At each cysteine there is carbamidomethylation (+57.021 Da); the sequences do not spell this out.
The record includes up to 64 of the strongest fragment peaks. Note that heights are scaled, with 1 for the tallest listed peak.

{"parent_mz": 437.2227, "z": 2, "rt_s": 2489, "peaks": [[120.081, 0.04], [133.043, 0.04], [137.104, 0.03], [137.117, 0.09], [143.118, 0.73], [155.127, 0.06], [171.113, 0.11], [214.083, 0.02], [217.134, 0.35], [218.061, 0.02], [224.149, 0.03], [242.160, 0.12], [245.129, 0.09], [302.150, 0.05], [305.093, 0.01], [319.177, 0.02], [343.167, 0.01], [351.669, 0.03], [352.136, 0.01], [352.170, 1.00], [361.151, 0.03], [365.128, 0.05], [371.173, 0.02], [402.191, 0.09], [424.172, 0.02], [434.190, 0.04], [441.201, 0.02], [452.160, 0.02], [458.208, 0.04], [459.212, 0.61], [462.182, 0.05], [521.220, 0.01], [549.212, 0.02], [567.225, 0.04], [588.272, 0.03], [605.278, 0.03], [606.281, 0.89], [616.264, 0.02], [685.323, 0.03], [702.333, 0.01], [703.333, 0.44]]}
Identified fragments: 120.081 is immonium F, 133.043 is immonium C(cam), 137.117 is y1-H2O, 143.118 is a2, 155.127 is y1, 171.113 is b2, 217.134 is internal PF-CO, 218.061 is internal GC, 224.149 is y2-H2O, 242.160 is y2, 245.129 is internal PF, 302.150 is internal PFG, 305.093 is internal GCS, 343.167 is y6-H2O^2+, 352.170 is y6^2+, 365.128 is internal FGC, 402.191 is y3, 441.201 is y4-H2O, 452.160 is internal FGCS, 459.212 is y4, 462.182 is internal PFGC, 549.212 is internal PFGCS, 588.272 is y5-H2O, 606.281 is y5, 685.323 is y6-H2O, 703.333 is y6
Top hit: GLPFGCSK(+8.01) (confident, 99%)
Elemental formula: C32[13C]6H60N8[15N]2O11S
Theoretical neutral mass: 872.4306 Da
Explained intensity: 93%
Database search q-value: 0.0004
Measured neutral mass: 872.431 Da

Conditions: Taxonomy: Homo sapiens. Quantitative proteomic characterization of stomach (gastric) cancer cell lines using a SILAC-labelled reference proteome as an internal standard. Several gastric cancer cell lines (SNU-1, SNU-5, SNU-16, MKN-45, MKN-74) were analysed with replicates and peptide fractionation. Recorded for this sample: strain: SNU-5; material: cells; health: stomach cancer; fraction: fraction 7. Protease for the digest: trypsin. Fragmentation: HCD; instrument: Q Exactive.